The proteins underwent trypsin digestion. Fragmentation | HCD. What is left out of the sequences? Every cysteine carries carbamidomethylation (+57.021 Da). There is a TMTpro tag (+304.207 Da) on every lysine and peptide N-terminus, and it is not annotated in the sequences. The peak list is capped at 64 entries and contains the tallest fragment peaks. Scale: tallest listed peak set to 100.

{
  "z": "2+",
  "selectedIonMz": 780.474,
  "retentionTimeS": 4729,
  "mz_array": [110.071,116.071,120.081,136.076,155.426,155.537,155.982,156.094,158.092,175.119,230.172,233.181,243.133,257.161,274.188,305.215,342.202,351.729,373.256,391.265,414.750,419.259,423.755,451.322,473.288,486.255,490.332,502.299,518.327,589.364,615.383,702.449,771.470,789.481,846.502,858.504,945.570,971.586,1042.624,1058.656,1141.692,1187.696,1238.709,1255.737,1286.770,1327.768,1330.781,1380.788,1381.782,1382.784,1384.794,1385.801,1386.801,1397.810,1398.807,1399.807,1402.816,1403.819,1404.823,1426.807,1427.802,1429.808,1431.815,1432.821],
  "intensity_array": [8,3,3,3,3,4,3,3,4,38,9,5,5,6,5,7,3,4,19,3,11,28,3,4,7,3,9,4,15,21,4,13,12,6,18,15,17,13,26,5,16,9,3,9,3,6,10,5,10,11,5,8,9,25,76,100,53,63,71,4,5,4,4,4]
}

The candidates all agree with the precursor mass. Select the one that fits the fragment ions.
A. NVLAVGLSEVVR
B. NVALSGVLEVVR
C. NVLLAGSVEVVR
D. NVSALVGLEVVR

B
Ion matches (b and y): 13 for A, 20 for B, 11 for C and 15 for D.

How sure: confident
Marked peaks: 158.09 [y1-NH3+], 175.12 [y1+], 257.16 [y2-NH3+], 274.19 [y2+], 305.22 [intact tag], 342.20 [VLE internal], 373.26 [y3+], 391.27 [a1+], 419.26 [b1+], 490.33 [a2+], 502.30 [y4+], 518.33 [b2+], 589.36 [b3+], 615.38 [y5+], 702.45 [b4+], 771.47 [y7+], 789.48 [b5+], 846.50 [b6+], 858.50 [y8+], 945.57 [b7+], 971.59 [y9+], 1042.62 [y10+], 1058.66 [b8+], 1141.69 [y11+], 1187.70 [b9+], 1286.77 [b10+]